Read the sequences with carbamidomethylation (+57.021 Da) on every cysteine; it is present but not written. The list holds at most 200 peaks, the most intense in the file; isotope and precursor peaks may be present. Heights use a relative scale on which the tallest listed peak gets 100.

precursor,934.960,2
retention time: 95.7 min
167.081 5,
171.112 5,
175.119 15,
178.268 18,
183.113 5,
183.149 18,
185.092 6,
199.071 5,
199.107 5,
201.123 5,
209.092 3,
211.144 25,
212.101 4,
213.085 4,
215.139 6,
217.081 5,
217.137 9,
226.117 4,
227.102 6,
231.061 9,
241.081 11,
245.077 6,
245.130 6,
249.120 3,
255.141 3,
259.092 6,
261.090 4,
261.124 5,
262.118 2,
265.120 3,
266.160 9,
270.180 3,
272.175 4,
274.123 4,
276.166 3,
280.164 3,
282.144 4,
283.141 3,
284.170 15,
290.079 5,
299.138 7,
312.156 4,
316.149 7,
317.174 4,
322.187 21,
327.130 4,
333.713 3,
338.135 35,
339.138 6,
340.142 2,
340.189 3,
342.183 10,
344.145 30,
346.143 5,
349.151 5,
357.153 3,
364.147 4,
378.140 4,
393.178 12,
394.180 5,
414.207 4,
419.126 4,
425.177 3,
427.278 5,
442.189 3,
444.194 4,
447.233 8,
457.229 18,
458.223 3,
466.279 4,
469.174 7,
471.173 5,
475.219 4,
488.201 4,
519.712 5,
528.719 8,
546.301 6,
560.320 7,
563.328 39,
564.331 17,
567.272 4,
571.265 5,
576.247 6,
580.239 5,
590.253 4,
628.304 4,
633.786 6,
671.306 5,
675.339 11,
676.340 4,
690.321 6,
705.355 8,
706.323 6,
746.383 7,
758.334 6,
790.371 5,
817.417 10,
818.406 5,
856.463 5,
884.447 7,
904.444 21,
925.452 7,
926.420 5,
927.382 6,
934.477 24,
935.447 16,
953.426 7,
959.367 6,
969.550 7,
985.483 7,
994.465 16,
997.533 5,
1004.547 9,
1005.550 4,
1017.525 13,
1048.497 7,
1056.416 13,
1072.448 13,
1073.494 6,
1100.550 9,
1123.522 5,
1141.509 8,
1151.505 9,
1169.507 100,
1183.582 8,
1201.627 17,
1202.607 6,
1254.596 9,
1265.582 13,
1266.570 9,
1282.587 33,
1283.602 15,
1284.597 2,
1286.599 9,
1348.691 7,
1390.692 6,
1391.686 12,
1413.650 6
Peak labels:
- y2+ +HK, 284.17
- y3+ +Y, 447.23
- y4+ +L, 560.32
- y5+ +D, 675.34
- y6+ +A, 746.38
- y7+ +A, 817.42
- y8+ +S, 904.44
- y9+ +L, 1017.53
- b2+ +DD, 231.06
- b3+ +I, 344.15
- b4+ +L, 457.23
- b6+ +FT, 705.36
- b10+, 1123.52
- y2-H2O+, 266.16
- y12-CH4SO+, 1348.69
- a3+, 316.15
- y5+ M+1, 676.34
Top hit: DDILFTM[Oxidation]LSAADLYHK
Match confidence: 0.99
Modifications: oxidation on M7; Chemical formula: C84H129N19O27S; Theoretical neutral mass: 1867.9026 Da; Matched intensity: 16%; Bonds covered: 12 of 15; Order not shown by the fragments: F5-T6, H15-K16

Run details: Experimental condition: organism: Cuerna striata; material: spermatostyles (pooled from several males); extract: SDS-PAGE gel slice, in-gel tryptic digest; fraction: gel slice 2. Digestion was done with trypsin. Mass spectrometer: Orbitrap Fusion Lumos.